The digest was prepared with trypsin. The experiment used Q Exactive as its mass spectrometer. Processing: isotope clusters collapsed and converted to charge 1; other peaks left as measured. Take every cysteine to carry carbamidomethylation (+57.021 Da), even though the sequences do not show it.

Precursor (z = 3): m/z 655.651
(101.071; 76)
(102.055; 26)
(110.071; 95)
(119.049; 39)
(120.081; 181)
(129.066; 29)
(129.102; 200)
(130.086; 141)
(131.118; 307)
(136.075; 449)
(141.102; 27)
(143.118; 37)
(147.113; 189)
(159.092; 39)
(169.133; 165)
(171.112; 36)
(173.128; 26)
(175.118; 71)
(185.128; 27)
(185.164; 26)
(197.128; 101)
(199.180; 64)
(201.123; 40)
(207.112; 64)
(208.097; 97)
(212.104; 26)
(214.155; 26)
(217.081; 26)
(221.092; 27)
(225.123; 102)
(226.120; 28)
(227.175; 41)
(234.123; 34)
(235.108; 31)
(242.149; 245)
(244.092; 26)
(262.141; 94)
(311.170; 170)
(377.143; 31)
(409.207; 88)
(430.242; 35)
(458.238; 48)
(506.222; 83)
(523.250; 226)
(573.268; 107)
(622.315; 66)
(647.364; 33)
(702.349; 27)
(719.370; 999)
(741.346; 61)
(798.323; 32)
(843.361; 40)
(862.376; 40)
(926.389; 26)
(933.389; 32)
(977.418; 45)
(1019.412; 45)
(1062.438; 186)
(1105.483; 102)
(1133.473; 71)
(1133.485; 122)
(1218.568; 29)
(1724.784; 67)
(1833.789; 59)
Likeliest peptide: LQYAQDTYGAIPVNFDK plus a sodium ion in place of a proton (+21.982 Da), site not determined (confidence 0.90)
Observed mass: 1963.931 Da
Peak identities:
147.113  y1
262.141  y2
409.207  y3
523.250  y4
622.315  y5
719.370  y6
242.149  b2
1062.438  b9
1133.485  b10
129.102  y1-H2O
130.086  y1-NH3
506.222  y4-NH3
702.349  y6-NH3
225.123  b2-NH3
458.238  b4-H2O
214.155  a2
1105.483  a10
129.066  int(GA)
169.133  int(PV-CO)
185.128  int(AI)
197.128  int(PV)
207.112  int(YA-CO)
221.092  int(YG)
235.108  int(YA)
311.170  int(PVN)
377.143  int(NFD)
573.268  int(PVNFD)
101.071  Imm-Q
120.081  Imm-F
136.075  Imm-Y